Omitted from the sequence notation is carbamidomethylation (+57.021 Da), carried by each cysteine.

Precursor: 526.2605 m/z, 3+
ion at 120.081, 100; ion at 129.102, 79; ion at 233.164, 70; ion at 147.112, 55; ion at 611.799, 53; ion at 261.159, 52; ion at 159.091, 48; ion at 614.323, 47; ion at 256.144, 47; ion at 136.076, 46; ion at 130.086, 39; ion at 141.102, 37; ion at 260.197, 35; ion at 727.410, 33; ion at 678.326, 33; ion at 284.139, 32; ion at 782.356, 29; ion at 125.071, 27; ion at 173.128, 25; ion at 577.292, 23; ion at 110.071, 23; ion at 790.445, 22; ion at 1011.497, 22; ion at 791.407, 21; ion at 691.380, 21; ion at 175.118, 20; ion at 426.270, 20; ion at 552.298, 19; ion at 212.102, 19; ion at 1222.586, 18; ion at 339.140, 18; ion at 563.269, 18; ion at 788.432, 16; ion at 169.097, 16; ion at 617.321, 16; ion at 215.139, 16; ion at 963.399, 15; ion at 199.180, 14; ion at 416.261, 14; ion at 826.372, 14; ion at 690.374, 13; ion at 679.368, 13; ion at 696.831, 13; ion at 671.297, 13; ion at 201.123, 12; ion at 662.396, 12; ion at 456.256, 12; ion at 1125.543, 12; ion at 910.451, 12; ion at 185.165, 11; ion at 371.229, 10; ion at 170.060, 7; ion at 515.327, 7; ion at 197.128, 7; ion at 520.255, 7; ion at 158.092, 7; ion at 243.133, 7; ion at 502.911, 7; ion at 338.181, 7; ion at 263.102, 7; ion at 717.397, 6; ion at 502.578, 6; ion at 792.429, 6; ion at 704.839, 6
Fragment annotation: y1 +K (147.112) | y2 +L (260.197) | y4 +YE (552.298) | y6 +DD (782.356) | y8 +TK (1011.497) | y9 +N (1125.543) | y9 2+ (563.269) | y10 +P (1222.586) | y10 2+ (611.799) | y11 2+ +W (704.839) | y12 3+ +P (502.578) | b2 +AP (169.097) | b8 (910.451) | y1-H2O (129.102) | y1-NH3 (130.086) | y3-H2O (371.229) | a2 (141.102) | precursor-H2O 3+ (520.255) | internal-PNTKDD (671.297) | Imm-Y (136.076) | Imm-W (159.091) | y12 3+ isotope (502.911)
Top hit: APWPNTKDDYELK
Certainty: confident
Runners-up: -
Formula: C72H105N17O23; Intensity explained: 39%; Cleavages seen: 10 of 12; Protein: non-specific serine/threonine protein kinase (MEDL_63647, A0A8S3V6C4); Residues: 14-26; Species: Mytilus edulis; Observed mass: 1575.760 Da; Residues whose order the peaks leave open: T6-K7, Y10-E11

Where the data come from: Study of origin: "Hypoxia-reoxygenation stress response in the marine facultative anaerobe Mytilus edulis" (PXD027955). The sample was sourced from Mytilus edulis. Conditions of this sample: material: digestive gland mitochondria; extract: phosphoprotein enrichment; treatment: normoxic control. The digest was prepared with trypsin. The instrument in this experiment was Q Exactive.